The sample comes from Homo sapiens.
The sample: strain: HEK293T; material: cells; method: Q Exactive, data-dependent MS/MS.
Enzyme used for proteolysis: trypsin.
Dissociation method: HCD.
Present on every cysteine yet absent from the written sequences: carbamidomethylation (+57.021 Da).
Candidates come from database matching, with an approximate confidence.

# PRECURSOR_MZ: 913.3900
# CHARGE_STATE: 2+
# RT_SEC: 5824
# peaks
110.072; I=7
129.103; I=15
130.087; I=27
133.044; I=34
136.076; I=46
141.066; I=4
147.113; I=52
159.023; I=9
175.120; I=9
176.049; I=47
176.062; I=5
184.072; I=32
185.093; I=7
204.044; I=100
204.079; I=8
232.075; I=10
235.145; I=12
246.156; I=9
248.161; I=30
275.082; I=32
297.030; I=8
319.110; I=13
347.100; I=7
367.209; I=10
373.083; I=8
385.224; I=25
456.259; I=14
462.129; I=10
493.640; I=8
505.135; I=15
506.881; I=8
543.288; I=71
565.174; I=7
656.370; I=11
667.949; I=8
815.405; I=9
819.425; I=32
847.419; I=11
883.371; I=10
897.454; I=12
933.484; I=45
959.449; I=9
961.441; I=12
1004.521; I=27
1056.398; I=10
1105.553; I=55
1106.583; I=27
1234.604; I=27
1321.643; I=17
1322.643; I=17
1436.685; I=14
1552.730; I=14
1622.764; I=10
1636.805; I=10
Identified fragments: 147.113 y1, 248.161 y2, 385.224 y3, 456.259 y4, 543.288 y5, 656.370 y6, 819.425 y7, 933.484 y8, 1004.521 y9, 1105.553 y10, 1234.604 y11, 1321.643 y12, 1436.685 y13, 204.044 b1, 275.082 b2, 505.135 b4, 129.103 y1-H2O, 130.087 y1-NH3, 367.209 y3-H2O, 176.049 a1, 110.072 imm(H), 133.044 imm(C(cam)), 136.076 imm(Y), 1322.643 y12 iso1
Potential peptides: {"[+43.0058]-CADDSETANYISAHTK": "almost certain, 99%"}
Modified residues: carbamylation on the N-terminus
Chemical formula: C73H112N22O31S
Monoisotopic mass: 1824.7585 Da
Bonds covered: 15 of 15
Protein's organism: Homo sapiens